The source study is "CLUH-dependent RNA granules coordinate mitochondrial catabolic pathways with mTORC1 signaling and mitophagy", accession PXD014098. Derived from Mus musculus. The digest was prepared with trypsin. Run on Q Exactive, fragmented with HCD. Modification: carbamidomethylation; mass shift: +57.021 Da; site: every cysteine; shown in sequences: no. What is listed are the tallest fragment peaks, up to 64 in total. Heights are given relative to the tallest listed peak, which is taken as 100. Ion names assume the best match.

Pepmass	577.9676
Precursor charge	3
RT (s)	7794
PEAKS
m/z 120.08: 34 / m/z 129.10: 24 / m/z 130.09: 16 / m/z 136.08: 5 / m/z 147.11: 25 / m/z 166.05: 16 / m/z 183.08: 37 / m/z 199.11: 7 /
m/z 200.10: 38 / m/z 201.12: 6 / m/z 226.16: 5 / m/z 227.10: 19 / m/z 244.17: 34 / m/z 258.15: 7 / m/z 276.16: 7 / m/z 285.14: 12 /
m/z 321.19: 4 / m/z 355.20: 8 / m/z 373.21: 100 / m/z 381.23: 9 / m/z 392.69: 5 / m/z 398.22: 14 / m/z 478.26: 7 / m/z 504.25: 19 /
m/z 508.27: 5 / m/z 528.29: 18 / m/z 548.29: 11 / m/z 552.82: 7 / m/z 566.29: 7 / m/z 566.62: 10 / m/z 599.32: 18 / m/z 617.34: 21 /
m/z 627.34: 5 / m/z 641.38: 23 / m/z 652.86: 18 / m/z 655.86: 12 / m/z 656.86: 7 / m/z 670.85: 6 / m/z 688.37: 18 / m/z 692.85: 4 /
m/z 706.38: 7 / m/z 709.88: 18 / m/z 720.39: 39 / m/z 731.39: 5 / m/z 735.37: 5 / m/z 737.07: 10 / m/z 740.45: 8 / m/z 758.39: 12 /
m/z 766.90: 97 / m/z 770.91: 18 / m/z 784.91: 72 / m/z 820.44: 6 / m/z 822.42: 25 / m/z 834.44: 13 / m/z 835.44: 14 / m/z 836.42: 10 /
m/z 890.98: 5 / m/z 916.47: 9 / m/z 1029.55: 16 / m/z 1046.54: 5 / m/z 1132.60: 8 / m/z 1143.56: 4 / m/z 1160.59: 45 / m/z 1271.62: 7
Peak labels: 147.11 is y1 +K, 276.16 is y2 +E, 373.21 is y3 +P, 504.25 is y4 +M, 617.34 is y5 +L, 688.37 is y6 +A, 835.44 is y7 +F, 552.82 is y9²⁺ +RI, 652.86 is y11²⁺ +AE, 709.88 is y12²⁺ +N, 766.90 is y13²⁺ +N, 200.10 is b2 +AQ, 392.69 is b7²⁺, 129.10 is y1-H2O, 130.09 is y1-NH3, 258.15 is y2-H2O, 355.20 is y3-H2O, 599.32 is y5-H2O, 758.39 is y13-NH3²⁺, 822.42 is y14-NH3²⁺, 183.08 is b2-NH3, 199.11 is internal PE-CO, 227.10 is internal PE, 120.08 is imm(F)
Putative peptide: AQNNAERIFALMPEK (99%)
Modified residues: none
Formula: C75H122N22O23S
Calculated monoisotopic mass: 1730.8774 Da
Explained intensity: 54%
Bond coverage: 12 of 14
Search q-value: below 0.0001
Protein: Small ribosomal subunit protein mS39 (Ptcd3, Q14C51)
Position in protein: 239-253
Observed mass: 1730.881 Da